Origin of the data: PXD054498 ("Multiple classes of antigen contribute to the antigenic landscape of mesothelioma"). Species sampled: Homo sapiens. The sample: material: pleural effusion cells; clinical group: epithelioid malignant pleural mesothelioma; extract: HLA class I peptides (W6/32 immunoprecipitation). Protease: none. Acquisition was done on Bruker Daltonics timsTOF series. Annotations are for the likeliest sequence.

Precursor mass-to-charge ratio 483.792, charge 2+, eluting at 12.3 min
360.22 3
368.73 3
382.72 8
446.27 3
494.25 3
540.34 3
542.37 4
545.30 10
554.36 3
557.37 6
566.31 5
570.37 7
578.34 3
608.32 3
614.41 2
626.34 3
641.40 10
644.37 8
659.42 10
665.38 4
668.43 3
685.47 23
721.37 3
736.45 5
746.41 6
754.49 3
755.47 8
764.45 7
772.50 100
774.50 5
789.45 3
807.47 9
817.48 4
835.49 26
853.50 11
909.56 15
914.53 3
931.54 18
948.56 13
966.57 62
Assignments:
- 772.50: y7
- 966.57: prec
- 835.49: b8
- 685.47: y6
- 909.56: y8
- 755.47: y7-NH3
- 382.72: b7^2+
- 764.45: b7
- 557.37: y5
- 736.45: a7
- 566.31: b5
- 665.38: b6
- 817.48: b8-H2O
- 754.49: y7-H2O
- 446.27: y8-H2O^2+
- 668.43: y6-NH3
- 540.34: y5-NH3
Ranking:
  GHSKRVVAL [95%]
Formula: C42H75N15O11 | Explained intensity: 67% | Cleavages seen: 8 of 8 | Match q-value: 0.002